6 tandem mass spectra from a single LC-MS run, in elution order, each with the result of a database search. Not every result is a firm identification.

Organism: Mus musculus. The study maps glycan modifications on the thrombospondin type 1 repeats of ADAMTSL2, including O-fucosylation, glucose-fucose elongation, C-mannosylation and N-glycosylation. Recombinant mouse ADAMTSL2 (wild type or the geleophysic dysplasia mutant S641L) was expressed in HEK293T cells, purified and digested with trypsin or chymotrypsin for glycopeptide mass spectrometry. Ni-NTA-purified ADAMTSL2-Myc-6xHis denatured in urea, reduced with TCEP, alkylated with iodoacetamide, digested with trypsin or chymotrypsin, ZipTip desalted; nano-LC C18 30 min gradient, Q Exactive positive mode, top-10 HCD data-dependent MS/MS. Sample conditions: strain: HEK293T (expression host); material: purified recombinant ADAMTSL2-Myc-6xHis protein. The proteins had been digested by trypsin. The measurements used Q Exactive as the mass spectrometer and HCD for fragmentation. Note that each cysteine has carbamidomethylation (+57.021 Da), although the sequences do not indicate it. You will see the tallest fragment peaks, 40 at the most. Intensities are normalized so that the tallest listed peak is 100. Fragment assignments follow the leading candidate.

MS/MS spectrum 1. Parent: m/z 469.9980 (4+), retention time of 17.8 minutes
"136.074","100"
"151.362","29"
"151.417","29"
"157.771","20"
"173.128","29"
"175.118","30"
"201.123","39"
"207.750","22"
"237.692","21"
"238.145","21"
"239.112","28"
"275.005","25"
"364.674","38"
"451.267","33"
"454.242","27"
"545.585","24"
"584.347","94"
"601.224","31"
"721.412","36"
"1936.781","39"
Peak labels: no ion series assigned
Call: none found

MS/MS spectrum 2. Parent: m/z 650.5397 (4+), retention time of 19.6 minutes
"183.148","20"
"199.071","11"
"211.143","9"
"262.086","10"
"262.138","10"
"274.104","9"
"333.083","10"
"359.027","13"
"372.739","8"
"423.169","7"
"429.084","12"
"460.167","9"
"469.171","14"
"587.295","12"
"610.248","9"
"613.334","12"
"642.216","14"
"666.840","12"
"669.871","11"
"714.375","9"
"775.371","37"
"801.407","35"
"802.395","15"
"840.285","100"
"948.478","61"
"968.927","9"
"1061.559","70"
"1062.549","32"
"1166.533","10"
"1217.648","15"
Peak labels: no ion series assigned
Call: no peptide assigned

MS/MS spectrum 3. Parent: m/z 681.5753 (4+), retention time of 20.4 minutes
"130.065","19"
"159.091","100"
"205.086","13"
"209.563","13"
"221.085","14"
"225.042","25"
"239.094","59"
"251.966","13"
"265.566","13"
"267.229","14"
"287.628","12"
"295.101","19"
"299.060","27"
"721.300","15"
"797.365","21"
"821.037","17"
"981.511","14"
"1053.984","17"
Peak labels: no ion series assigned
Call: none found

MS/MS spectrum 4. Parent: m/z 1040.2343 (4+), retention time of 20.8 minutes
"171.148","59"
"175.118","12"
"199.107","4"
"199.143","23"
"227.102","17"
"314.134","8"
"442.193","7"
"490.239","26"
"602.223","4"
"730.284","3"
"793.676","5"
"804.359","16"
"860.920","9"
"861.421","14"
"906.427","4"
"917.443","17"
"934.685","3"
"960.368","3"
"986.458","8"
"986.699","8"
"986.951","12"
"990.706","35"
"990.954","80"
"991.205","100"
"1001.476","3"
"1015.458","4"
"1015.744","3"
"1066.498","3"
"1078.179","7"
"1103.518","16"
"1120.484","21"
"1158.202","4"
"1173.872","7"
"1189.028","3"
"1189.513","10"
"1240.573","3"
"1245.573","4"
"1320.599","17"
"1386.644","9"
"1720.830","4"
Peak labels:
171.15 a2
175.12 y1
199.14 b2
314.13 internal PES
442.19 internal PESQ
490.24 y3
602.22 internal PESQC
804.36 y6
917.44 y7
990.71 y33^4
990.95 y33^4 iso1
991.21 y33^4 iso2
1103.52 y8
1120.48 y18^2
1240.57 y9
1320.60 y33^3
1386.64 p^3
Call: VVPESQCQTETKPLAIHPCGDKNCPAHWLAQDWER, probability 90%

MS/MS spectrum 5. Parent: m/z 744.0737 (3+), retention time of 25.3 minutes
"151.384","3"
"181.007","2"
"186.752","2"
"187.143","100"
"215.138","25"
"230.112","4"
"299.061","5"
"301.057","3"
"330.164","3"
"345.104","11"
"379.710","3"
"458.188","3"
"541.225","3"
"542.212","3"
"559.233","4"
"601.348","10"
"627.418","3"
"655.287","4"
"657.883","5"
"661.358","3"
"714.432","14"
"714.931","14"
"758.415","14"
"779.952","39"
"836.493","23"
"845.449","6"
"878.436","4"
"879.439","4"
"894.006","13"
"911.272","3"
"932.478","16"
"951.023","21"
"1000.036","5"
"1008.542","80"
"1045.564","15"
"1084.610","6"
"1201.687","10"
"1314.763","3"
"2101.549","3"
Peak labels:
187.14 a2
215.14 b2
330.16 b3
345.10 internal DND
458.19 internal LDND
541.23 b5-H2O
542.21 b5-NH3
559.23 b5
601.35 y11^2
655.29 b6-NH3
657.88 y12^2
714.43 y13^2
714.93 y13^2 iso1
779.95 y14^2
836.49 y15^2
894.01 y16^2
951.02 y17^2
1000.04 y18-NH3^2
1008.54 y18^2
1201.69 y11
1314.76 y12
Call: TLDNDIMLIKLSSP[+15.9949]VTLNAR, probability 90%

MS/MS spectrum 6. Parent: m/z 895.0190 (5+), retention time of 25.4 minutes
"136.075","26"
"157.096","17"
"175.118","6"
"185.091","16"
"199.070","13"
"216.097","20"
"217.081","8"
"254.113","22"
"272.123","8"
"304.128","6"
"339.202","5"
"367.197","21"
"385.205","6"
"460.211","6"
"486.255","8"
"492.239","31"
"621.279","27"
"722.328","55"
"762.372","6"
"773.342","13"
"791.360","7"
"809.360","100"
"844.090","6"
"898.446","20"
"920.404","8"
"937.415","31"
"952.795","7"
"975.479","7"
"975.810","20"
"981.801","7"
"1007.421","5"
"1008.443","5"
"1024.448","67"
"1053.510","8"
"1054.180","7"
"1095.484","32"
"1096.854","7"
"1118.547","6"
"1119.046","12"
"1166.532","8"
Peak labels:
136.08 Y immonium
157.10 a2
175.12 y1
185.09 b2
199.07 internal SE-H2O
216.10 internal QS
217.08 internal SE
254.11 b3-H2O
272.12 b3
367.20 b4-H2O
385.21 b4
460.21 y8-H2O^2
486.26 b5
492.24 y4
621.28 y5
722.33 y6
762.37 b7
809.36 y7
937.42 y8
1007.42 y9-NH3
1024.45 y9
1095.48 y10
1118.55 b19^2
1119.05 b19^2 iso1
1166.53 y11
Call: SPSITFEYTLLQSPHM[+15.9949]HHLPPVYYSFSEAASQSTESTER, probability 85%; anything else, probability 15%